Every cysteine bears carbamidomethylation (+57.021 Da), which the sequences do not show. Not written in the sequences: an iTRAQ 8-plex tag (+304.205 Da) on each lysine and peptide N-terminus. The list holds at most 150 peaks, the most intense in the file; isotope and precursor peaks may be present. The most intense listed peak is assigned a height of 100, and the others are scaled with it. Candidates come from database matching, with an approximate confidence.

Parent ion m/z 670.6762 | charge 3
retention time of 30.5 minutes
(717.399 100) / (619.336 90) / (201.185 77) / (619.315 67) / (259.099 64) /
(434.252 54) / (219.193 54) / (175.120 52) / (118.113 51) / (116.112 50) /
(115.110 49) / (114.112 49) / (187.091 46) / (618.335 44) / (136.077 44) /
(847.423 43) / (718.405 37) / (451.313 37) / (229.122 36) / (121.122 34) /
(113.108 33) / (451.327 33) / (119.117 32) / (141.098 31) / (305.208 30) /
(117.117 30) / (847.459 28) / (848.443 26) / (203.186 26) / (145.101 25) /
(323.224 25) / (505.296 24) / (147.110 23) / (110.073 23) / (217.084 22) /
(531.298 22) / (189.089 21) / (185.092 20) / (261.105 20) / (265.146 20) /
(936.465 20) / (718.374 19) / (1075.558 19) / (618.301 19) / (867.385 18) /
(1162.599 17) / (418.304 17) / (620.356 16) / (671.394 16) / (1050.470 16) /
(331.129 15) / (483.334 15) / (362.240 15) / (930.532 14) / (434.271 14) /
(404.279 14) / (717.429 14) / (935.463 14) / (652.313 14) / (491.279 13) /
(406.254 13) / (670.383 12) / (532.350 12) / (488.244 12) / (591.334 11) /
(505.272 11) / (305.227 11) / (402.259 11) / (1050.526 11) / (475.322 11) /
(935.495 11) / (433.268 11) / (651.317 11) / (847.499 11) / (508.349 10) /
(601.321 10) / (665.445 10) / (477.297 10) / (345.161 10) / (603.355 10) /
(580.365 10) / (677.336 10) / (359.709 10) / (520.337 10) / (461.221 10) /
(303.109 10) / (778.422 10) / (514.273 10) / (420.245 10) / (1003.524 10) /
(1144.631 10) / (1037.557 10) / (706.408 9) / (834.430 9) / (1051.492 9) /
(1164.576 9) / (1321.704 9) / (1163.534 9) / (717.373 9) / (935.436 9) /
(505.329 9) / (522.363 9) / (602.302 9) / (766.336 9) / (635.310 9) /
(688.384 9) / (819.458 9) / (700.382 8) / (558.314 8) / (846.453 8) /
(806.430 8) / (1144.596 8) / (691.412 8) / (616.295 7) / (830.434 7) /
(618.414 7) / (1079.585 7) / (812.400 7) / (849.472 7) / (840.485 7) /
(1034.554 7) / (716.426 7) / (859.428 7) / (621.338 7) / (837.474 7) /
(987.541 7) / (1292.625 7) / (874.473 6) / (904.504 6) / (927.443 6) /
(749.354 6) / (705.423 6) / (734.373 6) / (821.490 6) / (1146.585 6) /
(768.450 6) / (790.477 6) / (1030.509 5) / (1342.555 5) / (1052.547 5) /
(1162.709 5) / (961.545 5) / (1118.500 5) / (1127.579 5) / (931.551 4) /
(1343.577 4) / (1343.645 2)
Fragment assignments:
m/z 113.108: reporter ion
m/z 114.112: reporter ion
m/z 115.110: reporter ion
m/z 116.112: reporter ion
m/z 117.117: reporter ion
m/z 118.113: reporter ion
m/z 119.117: reporter ion
m/z 121.122: reporter ion
m/z 175.120: y1
m/z 331.129: internal SEN
m/z 406.254: a1
m/z 434.252: b1
m/z 477.297: a2
m/z 505.296: b2
m/z 514.273: y4-17
m/z 531.298: y4
m/z 591.334: a3
m/z 601.321: b3-18
m/z 602.302: b3-17
m/z 618.335: y5
m/z 619.336: b3
m/z 700.382: b4-18
m/z 717.399: y6
m/z 718.405: y6 isotope
m/z 819.458: a5
m/z 830.434: b5-17
m/z 847.459: b5
m/z 848.443: y7
m/z 935.463: y8
m/z 1050.470: y9
m/z 1075.558: b7
m/z 1144.596: b8-18
m/z 1162.599: b8
m/z 1292.625: y11
Candidate: EANVELDSMVSENLR (confidence 0.99)
PTMs: only the fixed ones; Formula: C76[13C]7H140N23[15N]O31S; Calculated monoisotopic mass: 2009.0042 Da; Error: +1.3 ppm; Explained intensity: 37%; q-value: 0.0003; Neutral mass: 2009.007 Da

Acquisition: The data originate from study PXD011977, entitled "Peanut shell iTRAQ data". Sample from Arachis hypogaea. Conditions of this sample: run type: fraction series; material: shell; extract: high-pH reversed-phase peptide fraction; itraq channels: mixed treatment conditions. Digestion was done with trypsin. Tandem mass spectra were obtained on TripleTOF 5600.